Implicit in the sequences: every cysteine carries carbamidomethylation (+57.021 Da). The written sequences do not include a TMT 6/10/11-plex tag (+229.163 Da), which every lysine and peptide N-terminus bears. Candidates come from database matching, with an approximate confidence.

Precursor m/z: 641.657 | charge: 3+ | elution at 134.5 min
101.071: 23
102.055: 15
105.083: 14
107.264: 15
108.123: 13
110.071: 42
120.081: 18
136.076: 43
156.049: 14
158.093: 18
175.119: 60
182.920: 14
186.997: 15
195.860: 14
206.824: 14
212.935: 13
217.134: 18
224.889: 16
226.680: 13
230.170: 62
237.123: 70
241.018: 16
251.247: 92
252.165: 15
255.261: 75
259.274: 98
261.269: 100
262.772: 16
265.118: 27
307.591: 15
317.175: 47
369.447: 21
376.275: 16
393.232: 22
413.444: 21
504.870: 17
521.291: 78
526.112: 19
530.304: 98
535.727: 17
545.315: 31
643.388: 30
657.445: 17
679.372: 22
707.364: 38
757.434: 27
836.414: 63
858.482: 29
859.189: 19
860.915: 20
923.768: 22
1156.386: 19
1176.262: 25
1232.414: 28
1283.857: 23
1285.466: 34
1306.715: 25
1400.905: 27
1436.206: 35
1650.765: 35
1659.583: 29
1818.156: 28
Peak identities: y1 at 175.119, y5 at 530.304, y6 at 643.388, y7 at 757.434, y8 at 858.482, b1 at 393.232, b2 at 521.291, b4 at 836.414, y1-NH3 at 158.093, a3 at 679.372, Q immonium at 101.071, E immonium at 102.055, Y immonium at 136.076, intact tag at 230.170
Possible identities: {"YQWEGGDTNIGNALR": "99%"}
Modifications: only the fixed ones | Calculated monoisotopic mass: 1921.9485 Da | Explained intensity: 30% | Backbone bonds with an ion: 8 of 14 | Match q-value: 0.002 | Taxon: Mytilus galloprovincialis | Neutral mass: 1921.949 Da

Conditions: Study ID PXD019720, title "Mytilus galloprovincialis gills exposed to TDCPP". Source organism: Mytilus galloprovincialis. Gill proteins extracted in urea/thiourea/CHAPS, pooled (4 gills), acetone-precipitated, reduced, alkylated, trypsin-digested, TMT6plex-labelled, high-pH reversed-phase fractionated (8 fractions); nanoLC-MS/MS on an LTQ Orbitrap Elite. Conditions of this sample: run type: fraction series; material: gills; mixed conditions: control, solvent control (acetone) and TDCPP 10 µg/L at 7 and 28 days; extract: high pH reversed-phase peptide fraction; fraction: fraction 4. Enzyme: trypsin. The mass spectrometer was LTQ Orbitrap Elite.